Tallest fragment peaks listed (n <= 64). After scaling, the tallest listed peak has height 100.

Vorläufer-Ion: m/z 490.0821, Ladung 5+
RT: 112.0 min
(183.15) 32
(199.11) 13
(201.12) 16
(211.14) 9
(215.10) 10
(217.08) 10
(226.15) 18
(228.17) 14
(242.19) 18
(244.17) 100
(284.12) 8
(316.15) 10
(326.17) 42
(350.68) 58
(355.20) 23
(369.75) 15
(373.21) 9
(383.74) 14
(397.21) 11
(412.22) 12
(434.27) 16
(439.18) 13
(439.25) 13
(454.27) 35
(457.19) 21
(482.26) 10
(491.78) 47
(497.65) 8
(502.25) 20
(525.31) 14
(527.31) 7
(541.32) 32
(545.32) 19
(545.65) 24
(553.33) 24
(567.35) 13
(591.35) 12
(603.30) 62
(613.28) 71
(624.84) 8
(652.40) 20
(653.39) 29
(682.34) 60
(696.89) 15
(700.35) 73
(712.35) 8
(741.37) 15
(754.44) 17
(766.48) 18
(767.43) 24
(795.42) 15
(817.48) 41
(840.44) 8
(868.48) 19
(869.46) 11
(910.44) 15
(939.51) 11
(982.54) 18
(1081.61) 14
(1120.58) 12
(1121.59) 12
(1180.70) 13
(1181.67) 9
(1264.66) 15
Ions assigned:
ion	m/z
y2 +PK	244.17
y3 +E	373.21
y4 +E	502.25
y5 +T	603.30
y6 +P	700.35
y6^2+	350.68
b2 +LK	242.19
b6	653.39
b7 +I	766.48
b7^2+	383.74
b8^2+ +T	434.27
b9 +D	982.54
b9^2+	491.78
b10 +V	1081.61
b10^2+	541.32
b11 +V	1180.70
b15^2+	817.48
b15^3+	545.32
b21^3+	767.43
y2-H2O	226.15
y3-H2O	355.20
y6-H2O	682.34
y7-H2O	795.42
y8-H2O	910.44
y10-H2O	1120.58
y11-H2O^2+	624.84
internal-PI-CO	183.15
internal-PT	199.11
internal-PI	211.14
internal-DV	215.10
internal-TD	217.08
internal-VK	228.17
internal-PAD	284.12
internal-TDV	316.15
internal-PID	326.17
internal-PADI	397.21
internal-KPAD	412.22
internal-KPID	454.27
internal-PTEE	457.19
internal-PADITD	613.28
b15^3+ iso1	545.65
Best candidate: LKKPADITDVVKPIDLPTEEPK (almost certain, 99%)
Formula: C111H188N26O35; Calculated mass: 2445.3730 Da; Precursor error: +0.4 ppm; Share of listed intensity explained: 78%; Neutral mass: 2445.374 Da; Stretches of unproven order: L1-K2, K3-D6, K12-D15

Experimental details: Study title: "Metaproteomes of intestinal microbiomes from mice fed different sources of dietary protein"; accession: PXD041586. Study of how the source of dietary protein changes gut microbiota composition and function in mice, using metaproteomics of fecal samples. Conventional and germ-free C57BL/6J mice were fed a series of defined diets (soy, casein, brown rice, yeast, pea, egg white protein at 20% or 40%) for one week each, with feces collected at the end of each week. Enzyme: trypsin. The instrument in this experiment was Q Exactive HF; ions were fragmented by HCD.